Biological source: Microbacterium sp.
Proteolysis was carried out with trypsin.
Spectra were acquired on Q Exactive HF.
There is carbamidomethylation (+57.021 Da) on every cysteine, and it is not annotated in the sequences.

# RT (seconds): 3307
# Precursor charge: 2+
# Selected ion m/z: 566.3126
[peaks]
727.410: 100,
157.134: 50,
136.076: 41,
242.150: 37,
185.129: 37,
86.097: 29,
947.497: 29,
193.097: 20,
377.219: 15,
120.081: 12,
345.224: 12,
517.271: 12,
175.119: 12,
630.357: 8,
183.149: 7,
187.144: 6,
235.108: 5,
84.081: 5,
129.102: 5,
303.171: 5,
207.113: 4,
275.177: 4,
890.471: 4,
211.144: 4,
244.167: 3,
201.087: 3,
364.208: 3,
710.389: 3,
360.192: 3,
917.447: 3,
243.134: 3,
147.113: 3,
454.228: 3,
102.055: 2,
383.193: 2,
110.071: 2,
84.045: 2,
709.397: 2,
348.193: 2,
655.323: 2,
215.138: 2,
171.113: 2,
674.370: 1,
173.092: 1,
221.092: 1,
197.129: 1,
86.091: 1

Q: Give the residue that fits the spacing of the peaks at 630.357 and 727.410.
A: Observed 97.053, residue mass 97.053, matched to proline (P).

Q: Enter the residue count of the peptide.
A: Its length is 11 residues.

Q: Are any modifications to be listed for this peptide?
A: Negative.

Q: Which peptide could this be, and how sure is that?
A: ALGYPLGDAVR [0.99]

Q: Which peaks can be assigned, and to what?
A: 727.410 y7; 157.134 a2; 136.076 Y immonium; 242.150 b3; 185.129 b2; 86.097 L/I immonium; 947.497 y9; 193.097 internal GY-CO; 345.224 y3; 517.271 y5; 175.119 y1; 630.357 y6; 183.149 internal PL-CO; 890.471 y8; 211.144 internal PL; 364.208 y7^2+; 710.389 y7-NH3; 454.228 internal PLGDA; 383.193 internal PLGD; 709.397 y7-H2O; 171.113 internal LG; 221.092 internal GY

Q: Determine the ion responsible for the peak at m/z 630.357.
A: The peak at m/z 630.357 is assigned to y6, which represents the last 6 residues (LGDAVR), charge 1+.

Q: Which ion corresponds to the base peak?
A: The peak at m/z 727.410 is the ion y7, which here means the last 7 residues (PLGDAVR), charge 1+.

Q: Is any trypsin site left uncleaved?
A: No.